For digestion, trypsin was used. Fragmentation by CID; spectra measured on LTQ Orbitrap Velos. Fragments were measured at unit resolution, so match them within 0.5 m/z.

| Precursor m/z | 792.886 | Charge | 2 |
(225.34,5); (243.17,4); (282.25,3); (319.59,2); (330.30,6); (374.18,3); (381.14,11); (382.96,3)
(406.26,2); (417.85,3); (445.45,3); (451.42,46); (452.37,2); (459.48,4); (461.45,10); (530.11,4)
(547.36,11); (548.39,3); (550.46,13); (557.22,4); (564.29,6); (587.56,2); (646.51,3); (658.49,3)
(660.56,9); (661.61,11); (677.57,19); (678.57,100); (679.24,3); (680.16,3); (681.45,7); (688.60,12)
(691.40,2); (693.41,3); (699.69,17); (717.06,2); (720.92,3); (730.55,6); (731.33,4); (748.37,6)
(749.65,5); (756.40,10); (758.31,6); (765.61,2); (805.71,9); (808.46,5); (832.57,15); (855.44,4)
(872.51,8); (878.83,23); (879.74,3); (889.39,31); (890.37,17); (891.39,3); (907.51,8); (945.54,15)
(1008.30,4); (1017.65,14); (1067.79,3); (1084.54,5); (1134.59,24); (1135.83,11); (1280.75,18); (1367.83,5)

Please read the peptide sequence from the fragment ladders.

The precursor, m/z 792.886 with charge state 2+, has neutral mass 1583.757 Da.

For the y series, read from the C-terminus and start from water plus a proton (19.018):
y1 451.42: +432.40 = K(+304.21)
y2 550.46: +99.04 = V
y3 678.57: +128.11 = Q
y5 878.83: +200.26 = maybe A + E, or L/I + S, or T + V; order not shown
y? 1280.75: +401.92 = residues left unassigned
From: last y ion; to: whole peptide (MH+); difference: 304.01 = residues left unassigned

b series, reading in from the N-terminus, initial value a proton (1.007):
b? 547.36: +546.35 = maybe K(+304.21) + N; order not shown
b? 808.46: +261.10 = maybe C(+57.02) + T, or F + N, or M(+15.99) + N; order not shown
b? 907.51: +99.05 = V
b? 1134.59: +227.08 = maybe A + R, or L/I + N, or Q + V; order not shown
Remainder from the last b ion to MH+ minus water: 432.16 = K(+304.21)

The complement of y 1280.75 lies 242.34 from b 547.36: maybe E + L/I, or N + Q; order not shown
The complement of y 878.83 lies 159.58 from b 547.36: C(+57.02)
The complement of y 878.83 lies 101.52 from b 808.46: T

Sequence with mass gaps: {304.01}{242.34}C(cam)TVQVK(itraq8).

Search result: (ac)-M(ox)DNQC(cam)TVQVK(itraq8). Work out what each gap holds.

304.01: (ac)-M(ox)D, 304.073 by calculation
242.34: NQ, 242.102 by calculation
Calculated mass 1583.759 Da; observed 1583.757 Da.

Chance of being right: 0.99
Peak assignments:
y1	451.42
y1 isotope	452.37
b4	547.36
b4 isotope	548.39
y2	550.46
y3-H2O	660.56
y3-NH3	661.61
y3	678.57
b6	808.46
y5	878.83
y5 isotope	879.74
b7-H2O	889.39
b7	907.51
b8-H2O	1017.65
b9	1134.59
y8	1280.75